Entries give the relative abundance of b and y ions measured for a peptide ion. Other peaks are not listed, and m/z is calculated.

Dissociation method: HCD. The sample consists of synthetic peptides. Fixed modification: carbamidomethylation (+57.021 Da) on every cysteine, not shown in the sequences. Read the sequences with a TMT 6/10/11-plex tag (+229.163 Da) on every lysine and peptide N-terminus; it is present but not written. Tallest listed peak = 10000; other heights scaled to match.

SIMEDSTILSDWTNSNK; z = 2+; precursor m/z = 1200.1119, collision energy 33
317.202   3750 (b1)
376.276   3750 (y1)
430.286   4375 (b2)
490.319   1875 (y2)
561.327   3125 (b3)
577.351   3125 (y3)
690.369   3125 (b4)
691.394   3750 (y4)
792.441   3125 (y5)
805.396   10000 (b5)
892.428   1875 (b6)
978.521   8125 (y6)
993.476   3750 (b7)
1093.548   1875 (y7)
1106.560   3125 (b8)
1180.580   4375 (y8)
1219.644   2500 (b9)
1293.664   3125 (y9)
1306.676   625 (b10)
1406.748   1250 (y10)
1421.703   2500 (b11)
1594.827   1250 (y12)

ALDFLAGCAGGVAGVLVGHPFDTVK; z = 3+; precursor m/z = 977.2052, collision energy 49
301.207   2500 (b1)
376.276   2500 (y1)
414.291   1200 (b2)
475.344   900 (y2)
529.318   10000 (b3)
576.392   1500 (y3)
676.387   7100 (b4)
691.419   700 (y4)
789.471   5098 (b5)
838.487   400 (y5)
860.508   2500 (b6)
917.529   1899 (b7)
935.540   1100 (y6)
1077.560   700 (b8)
1148.597   300 (b9)
1205.619   500 (b10)
1262.640   700 (b11)
1361.708   100 (b12)

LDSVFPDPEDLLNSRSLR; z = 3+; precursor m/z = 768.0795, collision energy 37
175.119   1000 (y1)
288.203   100 (y2)
309.688   100 (y5^2+)
343.254   500 (b1)
375.235   300 (y3)
423.251   100 (y7^2+)
458.281   1400 (b2)
479.793   2900 (y8^2+)
537.307   800 (y9^2+)
545.313   1200 (b3)
644.382   2100 (b4)
650.354   10000 (y11^2+)
732.411   100 (y6)
756.394   200 (y13^2+)
791.450   2000 (b5)
829.928   200 (y14^2+)
845.495   100 (y7)
922.979   400 (y16^2+)
958.579   200 (y8)
980.492   200 (y17^2+)
1003.530   3301 (b7)
1064.560   100 (b17^2+)
1299.702   400 (y11)
1344.652   300 (b10)

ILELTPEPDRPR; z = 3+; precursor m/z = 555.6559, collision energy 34
175.119   1300 (y1)
214.640   8701 (y3^2+)
272.172   1600 (y2)
320.680   9702 (y5^2+)
343.254   2000 (b1)
428.273   2000 (y3)
433.728   7998 (y7^2+)
456.338   1801 (b2)
484.251   1801 (y8^2+)
540.793   2700 (y9^2+)
543.300   300 (y4)
585.381   10000 (b3)
605.315   500 (y10^2+)
640.353   4399 (y5)
661.857   1500 (y11^2+)
697.398   600 (b10^2+)
698.465   7100 (b4)
745.924   700 (b11^2+)
769.395   400 (y6)
799.513   5801 (b5)
866.448   3401 (y7)
967.496   300 (y8)
1025.608   1400 (b7)
1237.688   1200 (b9)

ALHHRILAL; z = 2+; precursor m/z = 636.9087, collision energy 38
132.102   1053 (y1)
301.207   7896 (b1)
344.708   2106 (b4^2+)
414.291   3333 (b2)
422.759   10000 (b5^2+)
479.301   2983 (b6^2+)
535.843   5791 (b7^2+)
551.350   7720 (b3)
571.361   4561 (b8^2+)
585.408   1404 (y5)
688.409   1404 (b4)
722.467   4736 (y6)
859.526   5264 (y7)
972.610   3860 (y8)